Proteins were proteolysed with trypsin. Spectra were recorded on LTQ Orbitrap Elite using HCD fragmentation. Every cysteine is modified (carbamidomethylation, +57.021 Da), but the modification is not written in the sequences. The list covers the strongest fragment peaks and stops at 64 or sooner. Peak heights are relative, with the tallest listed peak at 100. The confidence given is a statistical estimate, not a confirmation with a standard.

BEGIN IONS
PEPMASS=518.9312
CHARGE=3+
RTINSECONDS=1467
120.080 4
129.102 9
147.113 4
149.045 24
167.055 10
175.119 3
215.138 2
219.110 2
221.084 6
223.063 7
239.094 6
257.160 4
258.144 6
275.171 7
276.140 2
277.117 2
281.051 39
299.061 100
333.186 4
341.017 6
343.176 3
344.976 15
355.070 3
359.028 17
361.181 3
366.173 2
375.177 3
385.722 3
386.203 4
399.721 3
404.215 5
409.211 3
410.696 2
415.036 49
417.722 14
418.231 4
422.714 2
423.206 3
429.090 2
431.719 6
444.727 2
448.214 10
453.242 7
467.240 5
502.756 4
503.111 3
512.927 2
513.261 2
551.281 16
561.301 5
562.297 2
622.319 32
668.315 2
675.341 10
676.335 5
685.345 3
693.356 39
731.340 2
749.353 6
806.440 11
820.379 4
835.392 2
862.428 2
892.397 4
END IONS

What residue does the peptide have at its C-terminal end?
K, that is, lysine.

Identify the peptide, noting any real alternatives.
{"KM[+15.9949]KDTELAAFEQK": "almost certain, 99%"}

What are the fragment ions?
120.080 imm. F, 129.102 y1-18, 147.113 y1, 257.160 y2-18, 258.144 y2-17, 275.171 y2, 276.140 b2, 366.173 b6-18(2+), 375.177 b6(2+), 386.203 y3-18, 404.215 y3, 422.714 b7-18(2+), 423.206 b7-17(2+), 431.719 b7(2+), 467.240 b8(2+), 502.756 b9(2+), 512.927 p-18(3+), 513.261 p-17(3+), 551.281 y4, 622.319 y5, 675.341 y6-18, 676.335 y6-17, 693.356 y6, 731.340 b6-18, 749.353 b6, 806.440 y7, 862.428 b7

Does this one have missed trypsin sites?
Yes; the enzyme missed 2, after K1 and K3.

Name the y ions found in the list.
y1, y2, y3, y4, y5, y6 and y7.